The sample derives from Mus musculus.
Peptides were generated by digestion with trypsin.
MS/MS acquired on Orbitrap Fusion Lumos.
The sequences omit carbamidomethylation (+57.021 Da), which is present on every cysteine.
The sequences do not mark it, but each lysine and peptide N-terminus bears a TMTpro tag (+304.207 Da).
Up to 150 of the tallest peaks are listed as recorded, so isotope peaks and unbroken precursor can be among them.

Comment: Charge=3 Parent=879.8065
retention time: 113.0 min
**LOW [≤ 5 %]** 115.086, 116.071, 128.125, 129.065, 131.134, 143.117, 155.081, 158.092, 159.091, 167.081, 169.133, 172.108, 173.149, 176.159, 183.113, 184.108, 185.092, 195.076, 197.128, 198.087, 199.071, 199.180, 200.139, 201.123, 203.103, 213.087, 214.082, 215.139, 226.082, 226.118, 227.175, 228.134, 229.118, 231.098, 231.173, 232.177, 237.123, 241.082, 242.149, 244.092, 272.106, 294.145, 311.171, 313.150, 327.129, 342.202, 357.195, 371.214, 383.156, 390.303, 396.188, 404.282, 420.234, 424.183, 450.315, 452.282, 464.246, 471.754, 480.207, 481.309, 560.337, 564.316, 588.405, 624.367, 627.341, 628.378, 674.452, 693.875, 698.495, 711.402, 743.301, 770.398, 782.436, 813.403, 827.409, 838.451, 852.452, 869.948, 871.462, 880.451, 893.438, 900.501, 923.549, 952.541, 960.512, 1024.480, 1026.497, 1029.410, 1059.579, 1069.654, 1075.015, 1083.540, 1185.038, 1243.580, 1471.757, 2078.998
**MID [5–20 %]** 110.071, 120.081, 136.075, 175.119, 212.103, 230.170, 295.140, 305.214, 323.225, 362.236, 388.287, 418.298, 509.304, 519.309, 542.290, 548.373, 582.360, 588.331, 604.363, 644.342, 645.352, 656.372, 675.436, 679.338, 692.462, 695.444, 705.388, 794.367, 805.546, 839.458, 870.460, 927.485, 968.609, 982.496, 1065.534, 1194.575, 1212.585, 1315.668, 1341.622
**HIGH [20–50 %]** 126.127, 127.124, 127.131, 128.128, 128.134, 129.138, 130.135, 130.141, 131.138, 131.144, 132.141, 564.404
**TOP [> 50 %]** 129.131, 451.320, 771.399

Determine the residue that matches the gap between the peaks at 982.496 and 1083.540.
The gap amounts to 101.044; the matching residue is threonine (T) at residue mass 101.048.

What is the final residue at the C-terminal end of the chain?
Lysine (K)

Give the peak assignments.
- Imm-F, 120.081
- reporter, 126.127
- reporter, 127.124
- reporter, 127.131
- reporter, 128.125
- reporter, 128.128
- reporter, 128.134
- reporter, 129.131
- reporter, 129.138
- reporter, 130.135
- reporter, 130.141
- reporter, 131.134
- reporter, 131.138
- reporter, 131.144
- reporter, 132.141
- Imm-Y, 136.075
- int. PN-CO, 184.108
- int. DP-CO, 185.092
- int. LT-H2O, 197.128
- int. NL-CO, 200.139
- int. TE-CO, 203.103
- int. PN, 212.103
- int. DP, 213.087
- int. LT, 215.139
- int. EN-H2O, 226.082
- int. NL, 228.134
- int. TE, 231.098
- int. LQ, 242.149
- int. EN, 244.092
- int. PNT-H2O, 295.140
- tag ion, 305.214
- int. PNT, 313.150
- int. DPN, 327.129
- b1, 362.236
- y1, 451.320
- a2, 481.309
- b2, 509.304
- y2, 564.404
- a3, 628.378
- b3, 656.372
- y3-H2O, 674.452
- y3-NH3, 675.436
- y3, 692.462
- b4, 771.399
- y4, 805.546
- y5, 968.609
- b6, 982.496
- b7-H2O, 1065.534
- y6, 1069.654
- b7, 1083.540
- b8-H2O, 1194.575
- b8, 1212.585
- b9, 1341.622

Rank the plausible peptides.
GFFDPNTEENLTYLQLK, secure

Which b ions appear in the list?
b1, b2, b3, b4, b6, b7, b8 and b9.

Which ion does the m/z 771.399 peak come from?
The ion b4 accounts for m/z 771.399: the first 4 residues (GFFD), charge 1+.